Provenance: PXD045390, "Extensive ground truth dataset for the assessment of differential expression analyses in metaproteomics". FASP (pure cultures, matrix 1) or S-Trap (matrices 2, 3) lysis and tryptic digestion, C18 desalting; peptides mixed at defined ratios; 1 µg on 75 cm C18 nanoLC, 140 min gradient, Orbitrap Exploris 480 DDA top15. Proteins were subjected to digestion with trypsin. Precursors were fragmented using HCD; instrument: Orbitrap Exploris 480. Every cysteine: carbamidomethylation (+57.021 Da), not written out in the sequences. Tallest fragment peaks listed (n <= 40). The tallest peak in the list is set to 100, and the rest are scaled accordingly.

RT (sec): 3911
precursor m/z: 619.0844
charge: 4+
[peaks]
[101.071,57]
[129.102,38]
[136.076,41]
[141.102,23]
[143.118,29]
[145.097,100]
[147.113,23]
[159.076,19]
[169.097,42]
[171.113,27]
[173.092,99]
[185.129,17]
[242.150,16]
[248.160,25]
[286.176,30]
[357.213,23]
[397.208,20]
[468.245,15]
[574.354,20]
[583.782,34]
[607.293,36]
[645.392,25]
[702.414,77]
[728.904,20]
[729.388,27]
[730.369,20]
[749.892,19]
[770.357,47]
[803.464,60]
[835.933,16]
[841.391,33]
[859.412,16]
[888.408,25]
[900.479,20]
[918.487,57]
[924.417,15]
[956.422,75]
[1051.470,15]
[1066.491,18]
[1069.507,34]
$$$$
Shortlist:
#1 TALAVSKGEKVEENVDTGANLVTK 90%
Modifications: none; Molecular formula: C105H181N29O39; Monoisotopic mass: 2472.3071 Da; Error: +0.5 ppm; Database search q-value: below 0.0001; Neutral mass: 2472.308 Da; Stretches of unproven order: T1-A2, V5-V15, N20-V22
Annotated peaks:
129.102: y1-H2O+
143.118: int. AV-CO
145.097: a2+
147.113: y1+
159.076: int. TG
171.113: int. AV
173.092: b2+
185.129: int. AL
248.160: y2+
286.176: b3+
357.213: b4+
574.354: y5+
645.392: y6+
702.414: y7+
803.464: y8+
835.933: b16++
900.479: y9-H2O+
918.487: y9+